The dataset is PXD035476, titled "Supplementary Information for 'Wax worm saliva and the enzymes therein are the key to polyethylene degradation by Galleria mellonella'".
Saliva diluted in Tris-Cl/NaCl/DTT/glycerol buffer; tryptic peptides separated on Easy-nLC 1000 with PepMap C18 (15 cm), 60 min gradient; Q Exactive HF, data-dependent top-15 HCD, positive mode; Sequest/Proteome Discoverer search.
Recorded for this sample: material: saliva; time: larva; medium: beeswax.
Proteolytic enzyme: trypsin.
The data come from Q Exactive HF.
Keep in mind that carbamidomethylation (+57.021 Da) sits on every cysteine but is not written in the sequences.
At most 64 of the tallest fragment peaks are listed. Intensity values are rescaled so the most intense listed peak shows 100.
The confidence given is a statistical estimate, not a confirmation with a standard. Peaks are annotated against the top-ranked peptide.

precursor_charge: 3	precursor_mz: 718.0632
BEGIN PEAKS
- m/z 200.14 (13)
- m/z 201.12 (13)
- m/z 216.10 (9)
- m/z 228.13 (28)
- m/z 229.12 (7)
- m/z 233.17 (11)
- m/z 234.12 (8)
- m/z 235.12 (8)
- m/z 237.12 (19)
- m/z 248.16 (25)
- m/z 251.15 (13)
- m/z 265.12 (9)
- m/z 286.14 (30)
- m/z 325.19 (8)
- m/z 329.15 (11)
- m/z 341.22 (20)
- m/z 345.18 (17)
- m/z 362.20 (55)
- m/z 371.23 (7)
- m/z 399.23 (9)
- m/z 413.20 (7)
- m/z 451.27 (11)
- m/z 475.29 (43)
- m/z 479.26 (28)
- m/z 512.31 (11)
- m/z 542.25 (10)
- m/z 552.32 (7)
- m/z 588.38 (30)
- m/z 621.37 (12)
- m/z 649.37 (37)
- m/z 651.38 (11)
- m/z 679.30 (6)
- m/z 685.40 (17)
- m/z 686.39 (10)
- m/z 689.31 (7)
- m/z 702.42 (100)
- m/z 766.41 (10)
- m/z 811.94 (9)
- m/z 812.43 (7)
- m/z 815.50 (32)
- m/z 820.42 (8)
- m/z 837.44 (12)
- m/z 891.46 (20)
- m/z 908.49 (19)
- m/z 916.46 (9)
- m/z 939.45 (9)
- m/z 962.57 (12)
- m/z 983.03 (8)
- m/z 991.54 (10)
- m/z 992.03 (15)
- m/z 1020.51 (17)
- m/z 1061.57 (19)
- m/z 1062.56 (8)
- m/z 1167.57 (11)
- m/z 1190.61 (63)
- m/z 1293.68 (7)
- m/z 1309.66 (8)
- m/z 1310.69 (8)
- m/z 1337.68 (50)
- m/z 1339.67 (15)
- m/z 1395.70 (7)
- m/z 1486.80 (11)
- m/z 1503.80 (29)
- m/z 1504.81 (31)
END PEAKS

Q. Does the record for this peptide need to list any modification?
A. Modifications to report: none.

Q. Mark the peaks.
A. y6 702.42, b11 1190.61, y3 362.20, b12 1337.68, y4 475.29, b6 649.37, y7 815.50, y13 M+1 1504.81, y5 588.38, b3 286.14, y13 1503.80, internal DILH 479.26, internal IN 228.13, y2 248.16, internal INL 341.22, b10 1061.57, y3-NH3 345.18, y6-NH3 685.40, y17++ M+1 992.03, internal LS 201.12, internal LH 251.15, internal IN-CO 200.14, a6 621.37, y8 962.57, b5 512.31, y17++ 991.54, internal PLSDE 542.25, y14-H2O++ 811.94, b4 399.23, internal NT 216.10, b6++ 325.19, y17-NH3++ 983.03, internal HP 235.12, y11 1293.68, a4 371.23, y14-NH3++ 812.43, internal DI 229.12, internal PLSD 413.20

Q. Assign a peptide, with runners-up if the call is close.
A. AVDILHPLSDEFINLINTK
Est. probability: 99%
Lower-ranked matches: none in contention

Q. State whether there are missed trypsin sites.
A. None were missed.

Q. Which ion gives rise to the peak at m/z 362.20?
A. What appears at m/z 362.20 is y3, namely the last 3 residues (NTK), charge 1+.